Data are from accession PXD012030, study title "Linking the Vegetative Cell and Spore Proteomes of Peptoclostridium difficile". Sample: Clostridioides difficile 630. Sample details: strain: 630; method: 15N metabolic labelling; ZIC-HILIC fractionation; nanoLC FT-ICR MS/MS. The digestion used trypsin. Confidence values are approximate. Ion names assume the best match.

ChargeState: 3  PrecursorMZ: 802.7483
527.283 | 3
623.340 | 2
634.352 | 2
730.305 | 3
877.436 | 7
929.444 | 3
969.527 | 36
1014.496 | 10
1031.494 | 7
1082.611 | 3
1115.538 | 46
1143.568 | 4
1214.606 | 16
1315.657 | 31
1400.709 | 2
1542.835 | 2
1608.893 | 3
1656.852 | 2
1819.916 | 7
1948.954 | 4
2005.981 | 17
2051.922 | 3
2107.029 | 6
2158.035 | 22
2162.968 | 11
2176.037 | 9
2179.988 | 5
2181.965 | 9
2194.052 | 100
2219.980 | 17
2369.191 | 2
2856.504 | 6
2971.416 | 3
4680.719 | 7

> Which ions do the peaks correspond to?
{"y6": 634.35, "y8": 877.44, "y9": 1014.50, "y10": 1115.54, "y11": 1214.61, "y12": 1315.66, "y15": 1656.85, "y16": 1819.92, "y17": 1948.95, "y18": 2005.98, "y19": 2107.03, "y20": 2194.05, "b19^2": 1031.49, "y20-H2O": 2176.04}

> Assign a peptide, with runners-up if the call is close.
VLSTGEYDLITVTHNETSTGIR [99%]

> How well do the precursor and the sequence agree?
The computed m/z is 802.7431; the error is therefore +6.5 ppm.

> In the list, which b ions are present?
b19.